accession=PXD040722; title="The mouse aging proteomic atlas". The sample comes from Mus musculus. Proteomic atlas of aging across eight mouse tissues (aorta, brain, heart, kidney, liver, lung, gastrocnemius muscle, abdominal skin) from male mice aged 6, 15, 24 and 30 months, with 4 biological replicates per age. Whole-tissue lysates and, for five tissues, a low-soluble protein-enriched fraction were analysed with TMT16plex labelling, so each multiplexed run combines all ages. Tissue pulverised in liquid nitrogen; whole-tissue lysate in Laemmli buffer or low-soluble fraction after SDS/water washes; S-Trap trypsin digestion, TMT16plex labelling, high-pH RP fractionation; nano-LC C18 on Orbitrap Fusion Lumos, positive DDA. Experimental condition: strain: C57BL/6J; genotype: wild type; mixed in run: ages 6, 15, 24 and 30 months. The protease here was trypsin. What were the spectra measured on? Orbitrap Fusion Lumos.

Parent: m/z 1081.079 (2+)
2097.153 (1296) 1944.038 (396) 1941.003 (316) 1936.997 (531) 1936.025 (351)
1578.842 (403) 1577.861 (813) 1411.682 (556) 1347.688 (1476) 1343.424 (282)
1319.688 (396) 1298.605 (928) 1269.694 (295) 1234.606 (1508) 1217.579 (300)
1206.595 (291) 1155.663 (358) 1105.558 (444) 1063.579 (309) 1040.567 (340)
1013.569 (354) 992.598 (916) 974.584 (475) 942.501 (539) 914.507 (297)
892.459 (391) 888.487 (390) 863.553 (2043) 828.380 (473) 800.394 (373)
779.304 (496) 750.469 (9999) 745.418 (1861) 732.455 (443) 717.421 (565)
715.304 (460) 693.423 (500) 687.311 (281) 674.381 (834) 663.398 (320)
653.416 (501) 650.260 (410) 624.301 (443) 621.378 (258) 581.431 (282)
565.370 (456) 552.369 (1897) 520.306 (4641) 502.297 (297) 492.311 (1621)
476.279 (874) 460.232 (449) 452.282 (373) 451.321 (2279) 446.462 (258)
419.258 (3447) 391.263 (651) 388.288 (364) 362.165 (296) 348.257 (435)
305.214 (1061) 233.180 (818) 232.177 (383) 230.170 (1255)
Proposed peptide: [TMTpro]-NTPGAM[Oxidation]NYELPTTK[TMTpro]
Conf.: 99%
Runners-up: -
Share of listed intensity explained: 72% | Bonds covered: 12 of 13 | Protein match: Prominin-1 (Prom1, O54990) | Position in protein: 27-40 | Taxon: Mus musculus | Order taken from the database: P3-G4
Fragment assignments: 750.469 y4, 520.306 b2, 419.258 b1, 451.321 y1, 863.553 y5, 552.369 y2, 745.418 b5, 492.311 a2, 1234.606 b9-CH4SO, 1347.688 b10-CH4SO, 305.214 whole tag, 1298.605 b9, 992.598 y6, 674.381 b4, 1577.861 y12-CH4SO, 391.263 a1, 717.421 a5, 1411.682 b10, 942.501 b7-CH4SO, 653.416 y3, 974.584 y6-H2O, 1105.558 b8-CH4SO, 732.455 y4-H2O, 650.260 internal-PGAM[Oxidation]NY, 892.459 b6, 1155.663 y7, 502.297 b2-H2O, 1269.694 y8